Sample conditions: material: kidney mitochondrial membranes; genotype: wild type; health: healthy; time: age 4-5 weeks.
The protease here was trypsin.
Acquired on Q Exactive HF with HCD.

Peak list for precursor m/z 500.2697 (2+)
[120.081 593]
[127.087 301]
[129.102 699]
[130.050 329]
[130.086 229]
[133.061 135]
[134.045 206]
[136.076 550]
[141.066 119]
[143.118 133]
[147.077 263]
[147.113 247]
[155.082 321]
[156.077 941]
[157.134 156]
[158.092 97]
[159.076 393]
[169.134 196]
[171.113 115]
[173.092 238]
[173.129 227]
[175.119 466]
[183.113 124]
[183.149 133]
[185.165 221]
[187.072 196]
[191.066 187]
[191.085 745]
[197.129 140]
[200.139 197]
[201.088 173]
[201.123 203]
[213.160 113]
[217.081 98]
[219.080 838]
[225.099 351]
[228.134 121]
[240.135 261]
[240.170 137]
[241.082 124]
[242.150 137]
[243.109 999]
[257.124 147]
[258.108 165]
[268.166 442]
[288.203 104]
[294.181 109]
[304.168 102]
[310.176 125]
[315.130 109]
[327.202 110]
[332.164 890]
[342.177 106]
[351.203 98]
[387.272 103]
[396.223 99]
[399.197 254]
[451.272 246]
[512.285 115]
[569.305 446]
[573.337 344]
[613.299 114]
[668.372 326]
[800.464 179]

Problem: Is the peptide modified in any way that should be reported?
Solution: Yes; oxidation on M1.

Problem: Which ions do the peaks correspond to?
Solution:
y1: 156.077
y2: 243.109
y3: 342.177
y4: 399.197
y5: 512.285
y6: 569.305
y7: 668.372
b2: 219.080
b3: 332.164
y2-18: 225.099
b2-64: 155.082
b3-64: 268.166
a2: 191.085
a3: 304.168
int GLG: 228.134
int VGLG: 327.202

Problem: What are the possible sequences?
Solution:
1. M(+15.99)ALVGLGVSH (confidence 99%)

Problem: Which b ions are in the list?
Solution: b2 and b3.

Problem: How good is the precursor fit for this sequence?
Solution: The error is +2.9 ppm, given a calculated m/z of 500.2682.

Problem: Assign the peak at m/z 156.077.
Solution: m/z 156.077: y1, the last residue (H), charge 1+.